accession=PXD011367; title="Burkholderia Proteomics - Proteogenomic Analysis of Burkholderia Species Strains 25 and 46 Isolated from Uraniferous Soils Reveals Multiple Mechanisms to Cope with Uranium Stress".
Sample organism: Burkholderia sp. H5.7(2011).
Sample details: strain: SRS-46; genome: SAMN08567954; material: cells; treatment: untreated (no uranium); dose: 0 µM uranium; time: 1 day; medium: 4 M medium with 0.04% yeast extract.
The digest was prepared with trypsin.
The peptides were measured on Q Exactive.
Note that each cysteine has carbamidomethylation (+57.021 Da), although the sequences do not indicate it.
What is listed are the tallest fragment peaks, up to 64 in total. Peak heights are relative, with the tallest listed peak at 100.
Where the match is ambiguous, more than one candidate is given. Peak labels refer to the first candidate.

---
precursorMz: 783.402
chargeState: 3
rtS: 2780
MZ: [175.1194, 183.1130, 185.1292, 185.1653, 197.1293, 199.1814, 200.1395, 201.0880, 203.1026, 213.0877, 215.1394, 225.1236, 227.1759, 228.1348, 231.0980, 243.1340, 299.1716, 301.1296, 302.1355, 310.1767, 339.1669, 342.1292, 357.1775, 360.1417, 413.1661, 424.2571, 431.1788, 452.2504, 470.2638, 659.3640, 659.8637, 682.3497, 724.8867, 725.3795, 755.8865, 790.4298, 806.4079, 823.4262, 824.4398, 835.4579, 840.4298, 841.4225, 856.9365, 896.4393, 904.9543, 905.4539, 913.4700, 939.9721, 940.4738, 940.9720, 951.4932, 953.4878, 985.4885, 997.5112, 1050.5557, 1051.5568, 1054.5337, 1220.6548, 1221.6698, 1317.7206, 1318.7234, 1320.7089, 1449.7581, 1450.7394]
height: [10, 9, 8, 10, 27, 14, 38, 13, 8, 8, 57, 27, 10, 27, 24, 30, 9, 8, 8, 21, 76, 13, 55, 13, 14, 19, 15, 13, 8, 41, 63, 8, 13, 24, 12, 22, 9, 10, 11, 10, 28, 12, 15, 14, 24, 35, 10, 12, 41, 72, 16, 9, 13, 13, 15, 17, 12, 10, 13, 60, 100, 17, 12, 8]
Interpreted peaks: 310.1767 is y_2 | 823.4262 is y_6 | 951.4932 is y_7 | 1050.5557 is y_8 | 1220.6548 is y_10 | 1317.7206 is y_11 | 659.3640 is y_11^2 | 724.8867 is y_12^2 | 939.9721 is y_16^2 | 243.1340 is b_2 | 357.1775 is b_3 | 470.2638 is b_4 | 806.4079 is y_6-17 | 225.1236 is b_2-18 | 339.1669 is b_3-18 | 452.2504 is b_4-18 | 215.1394 is a_2 | 299.1716 is int NIA | 302.1355 is int AET | 342.1292 is int ETE-18 | 360.1417 is int ETE | 431.1788 is int AETE | 659.8637 is y_11^2+i | 1051.5568 is y_8+i
Call: ELNIAETEMPGLVQIRDEYK
ID confidence: confident
Alternatives: none in contention
Modified residues: none
Elemental formula: C102H166N26O35S
Calculated mass: 2347.1730 Da
Residues the ladder does not order: E1-L2, A5-E8, G11-L12, I15-E18, Y19-K20